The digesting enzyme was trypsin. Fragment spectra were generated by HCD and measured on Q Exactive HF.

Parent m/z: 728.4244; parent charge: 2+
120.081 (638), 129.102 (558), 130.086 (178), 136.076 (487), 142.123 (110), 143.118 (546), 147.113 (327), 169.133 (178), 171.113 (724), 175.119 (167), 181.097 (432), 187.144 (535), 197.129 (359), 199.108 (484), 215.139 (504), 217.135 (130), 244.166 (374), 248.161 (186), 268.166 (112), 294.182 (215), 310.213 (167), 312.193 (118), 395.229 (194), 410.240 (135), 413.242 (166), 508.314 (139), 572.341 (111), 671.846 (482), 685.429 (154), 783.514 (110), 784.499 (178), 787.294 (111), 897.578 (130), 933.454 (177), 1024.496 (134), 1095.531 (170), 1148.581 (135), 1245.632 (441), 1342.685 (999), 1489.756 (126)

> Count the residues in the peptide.
Its length is 15 residues.

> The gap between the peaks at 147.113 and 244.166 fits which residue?
The gap equals 97.053 and corresponds to proline (P), which has a residue mass of 97.053.

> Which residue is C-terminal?
K = lysine.

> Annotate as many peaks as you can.
147.113 → y1
244.166 → y2
572.341 → y6
685.429 → y7
784.499 → y8
897.578 → y9
215.139 → b2
129.102 → y1-H2O
130.086 → y1-NH3
197.129 → b2-H2O
268.166 → b3-H2O
187.144 → a2

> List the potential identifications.
LTAGDTLVLAGSIPK (99%)
Further peaks fit a co-eluting peptide: VAPTITLFPPSKEELNEATK, charge 3, m/z 729.06; its peaks: b2 171.113, y2 248.161, y8 933.454, y10 1148.581, y11 1245.632, y12 1342.685, y13 1489.756